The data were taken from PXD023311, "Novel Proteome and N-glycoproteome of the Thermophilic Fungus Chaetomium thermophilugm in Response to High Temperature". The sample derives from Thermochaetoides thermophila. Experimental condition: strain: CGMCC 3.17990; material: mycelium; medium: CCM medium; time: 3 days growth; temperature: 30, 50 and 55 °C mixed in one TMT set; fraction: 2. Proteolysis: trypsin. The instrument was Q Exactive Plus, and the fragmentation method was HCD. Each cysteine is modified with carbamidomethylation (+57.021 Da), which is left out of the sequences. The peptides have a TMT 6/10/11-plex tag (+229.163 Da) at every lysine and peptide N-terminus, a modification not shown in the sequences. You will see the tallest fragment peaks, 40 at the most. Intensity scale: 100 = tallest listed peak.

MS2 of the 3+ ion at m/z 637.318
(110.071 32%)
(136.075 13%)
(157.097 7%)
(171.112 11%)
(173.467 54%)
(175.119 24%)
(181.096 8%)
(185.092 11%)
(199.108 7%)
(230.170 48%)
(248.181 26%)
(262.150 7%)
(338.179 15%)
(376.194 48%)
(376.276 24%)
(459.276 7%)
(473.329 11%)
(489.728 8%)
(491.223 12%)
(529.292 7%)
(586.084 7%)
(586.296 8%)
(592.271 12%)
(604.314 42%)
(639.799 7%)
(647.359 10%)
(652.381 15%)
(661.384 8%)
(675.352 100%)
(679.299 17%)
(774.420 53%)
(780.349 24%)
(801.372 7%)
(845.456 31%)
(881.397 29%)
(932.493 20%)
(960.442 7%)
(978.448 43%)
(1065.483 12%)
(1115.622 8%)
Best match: TGSEAVASPTTSTN[Deamidated]SNR
ID confidence: 0.95
Runners-up: none in contention
Modifications: deamidation on N14 | Elemental formula: C73[13C]4H129N22[15N]O33 | Theoretical neutral mass: 1908.9228 Da | Intensity explained: 70% | Bond coverage: 12 of 16 | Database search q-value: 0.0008
Matched peaks: 675.352: b5, 774.420: b6, 230.170: tag ion, 376.194: y3, 978.448: y9, 604.314: b4, 845.456: b7, 881.397: y8, 175.119: y1, 780.349: y7, 932.493: b8, 679.299: y6, 1065.483: y10, 491.223: y4, 592.271: y5, 171.112: internal-AV, 185.092: internal-SP, 647.359: a5, 489.728: y9++, 181.096: internal-PT-H2O, 157.097: internal-SP-CO, 960.442: y9-H2O, 199.108: internal-PT